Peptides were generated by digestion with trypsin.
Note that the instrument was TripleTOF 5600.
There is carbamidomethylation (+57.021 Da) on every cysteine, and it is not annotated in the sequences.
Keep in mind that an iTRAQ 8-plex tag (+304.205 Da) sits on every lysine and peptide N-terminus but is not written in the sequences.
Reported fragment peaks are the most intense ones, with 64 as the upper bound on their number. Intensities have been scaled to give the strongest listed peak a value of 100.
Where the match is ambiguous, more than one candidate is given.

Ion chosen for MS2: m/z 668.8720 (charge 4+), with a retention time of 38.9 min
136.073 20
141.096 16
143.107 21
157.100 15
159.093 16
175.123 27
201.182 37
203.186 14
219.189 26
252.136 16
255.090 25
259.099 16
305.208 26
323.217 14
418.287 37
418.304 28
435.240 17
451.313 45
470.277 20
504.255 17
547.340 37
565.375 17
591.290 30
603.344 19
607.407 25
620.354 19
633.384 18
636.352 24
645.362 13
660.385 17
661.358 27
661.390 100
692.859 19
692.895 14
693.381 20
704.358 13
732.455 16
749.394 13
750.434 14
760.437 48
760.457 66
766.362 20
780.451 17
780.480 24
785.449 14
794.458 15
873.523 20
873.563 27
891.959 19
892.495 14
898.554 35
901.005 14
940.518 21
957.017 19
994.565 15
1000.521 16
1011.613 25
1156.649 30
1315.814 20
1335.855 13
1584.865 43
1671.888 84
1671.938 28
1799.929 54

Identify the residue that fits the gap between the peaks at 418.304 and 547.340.
The match is glutamate (E): gap 129.036, residue mass 129.043.

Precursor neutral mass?
The neutral mass is 2671.459 Da, from (m/z − 1.00728) × 4.

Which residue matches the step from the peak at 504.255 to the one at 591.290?
Here the gap is 87.035, a match for serine (S) with its residue mass of 87.032.

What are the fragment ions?
418.30 (b(1)), 504.26 (y(4)), 547.34 (b(2)), 591.29 (y(5)), 633.38 (a(3)), 661.39 (b(3)), 692.86 (y(13)^2), 704.36 (y(6)), 732.46 (a(4)), 760.46 (b(4)), 873.52 (b(5)), 891.96 (y(17)-17^2), 940.52 (b(15)-18^2), 957.02 (y(18)^2), 1000.52 (y(10)), 1584.87 (y(15)), 1671.89 (y(16)), 1799.93 (y(17))

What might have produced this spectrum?
IENVLQSSLIDRPAGAISSQNR [99%]

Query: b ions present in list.
b1, b2, b3, b4 and b5.

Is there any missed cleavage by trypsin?
No.

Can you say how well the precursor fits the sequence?
The m/z calculates to 668.8713, so the error is +1.1 ppm.